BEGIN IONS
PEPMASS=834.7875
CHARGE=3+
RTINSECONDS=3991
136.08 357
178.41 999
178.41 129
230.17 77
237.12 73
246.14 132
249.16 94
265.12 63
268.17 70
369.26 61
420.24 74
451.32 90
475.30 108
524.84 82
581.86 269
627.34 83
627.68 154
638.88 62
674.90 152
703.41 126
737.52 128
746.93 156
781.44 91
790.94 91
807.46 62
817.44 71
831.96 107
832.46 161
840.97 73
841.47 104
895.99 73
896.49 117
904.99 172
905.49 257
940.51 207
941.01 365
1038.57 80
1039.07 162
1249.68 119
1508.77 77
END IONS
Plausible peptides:
1) [+304.2071]-K[+304.2071]PDVNWGSSTQALTYLN, 99%
Formula: C100[13C]14H178N24[15N]4O34
Monoisotopic mass: 2501.3411 Da
Intensity explained: 62%
Backbone bonds with an ion: 11 of 16
Source protein: Solute carrier family 12 member 2 (SLC12A2, P55011)
Protein's organism: Homo sapiens
Matched peaks:
- 941.01: b(12)^2+ isotope
- 136.08: imm(Y)
- 581.86: b(5)^2+
- 905.49: b(11)^2+ isotope
- 940.51: b(12)^2+
- 904.99: b(11)^2+
- 1039.07: b(14)-NH3^2+
- 832.46: b(10)-H2O^2+ isotope
- 746.93: b(8)^2+
- 674.90: b(6)^2+
- 246.14: y(2)
- 737.52: b(1)
- 703.41: b(7)^2+
- 896.49: b(11)-H2O^2+ isotope
- 475.30: b(3)^2+
- 831.96: b(10)-H2O^2+
- 841.47: b(10)^2+ isotope
- 781.44: b(9)-H2O^2+
- 524.84: b(4)^2+
- 1038.57: b(14)-H2O^2+
- 237.12: int. TY-CO
- 840.97: b(10)^2+
- 895.99: b(11)-H2O^2+
- 265.12: int. TY
- 369.26: b(1)^2+

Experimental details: The sample was sourced from Homo sapiens. The digesting enzyme was trypsin. For these measurements the instrument was Orbitrap Fusion Lumos and fragmentation was done by HCD.